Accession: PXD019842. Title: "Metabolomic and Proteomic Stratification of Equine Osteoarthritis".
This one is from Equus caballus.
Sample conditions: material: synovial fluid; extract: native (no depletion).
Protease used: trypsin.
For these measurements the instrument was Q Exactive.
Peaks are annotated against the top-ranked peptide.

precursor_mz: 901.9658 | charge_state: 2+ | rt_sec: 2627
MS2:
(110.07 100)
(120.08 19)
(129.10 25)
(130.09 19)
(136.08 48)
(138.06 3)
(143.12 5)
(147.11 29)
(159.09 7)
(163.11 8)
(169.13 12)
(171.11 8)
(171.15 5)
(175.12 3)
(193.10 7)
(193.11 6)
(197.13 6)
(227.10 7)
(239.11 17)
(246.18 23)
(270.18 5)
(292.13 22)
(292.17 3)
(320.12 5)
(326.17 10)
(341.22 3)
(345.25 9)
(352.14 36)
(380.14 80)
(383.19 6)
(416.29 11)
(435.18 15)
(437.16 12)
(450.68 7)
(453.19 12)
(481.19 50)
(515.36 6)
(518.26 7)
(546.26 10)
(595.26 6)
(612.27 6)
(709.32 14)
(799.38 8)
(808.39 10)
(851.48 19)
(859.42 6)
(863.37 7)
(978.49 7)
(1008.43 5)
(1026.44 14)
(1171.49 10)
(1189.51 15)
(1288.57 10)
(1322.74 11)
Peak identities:
m/z 147.11: y1 +K
m/z 246.18: y2 +V
m/z 345.25: y3 +V
m/z 416.29: y4 +A
m/z 515.36: y5 +V
m/z 1322.74: y12
m/z 380.14: b3 +C(pyrocam)VH
m/z 481.19: b4 +T
m/z 863.37: b8
m/z 1026.44: b9 +Y
m/z 1189.51: b10 +Y
m/z 595.26: b10(2+)
m/z 1288.57: b11 +V
m/z 129.10: y1-H2O
m/z 130.09: y1-NH3
m/z 1008.43: b9-H2O
m/z 1171.49: b10-H2O
m/z 352.14: a3
m/z 453.19: a4
m/z 143.12: internal VA-CO
m/z 169.13: internal PV-CO
m/z 171.11: internal VA
m/z 197.13: internal PV
m/z 239.11: internal HT
m/z 270.18: internal VVA
m/z 326.17: internal PVE
m/z 383.19: internal PVEG
m/z 546.26: internal PVEGY
m/z 709.32: internal PVEGYY
m/z 110.07: immonium H
m/z 136.08: immonium Y
Peptide candidates:
- C(pyrocam)VHTPVEGYYVVAVVK 70%
Measured neutral mass: 1801.917 Da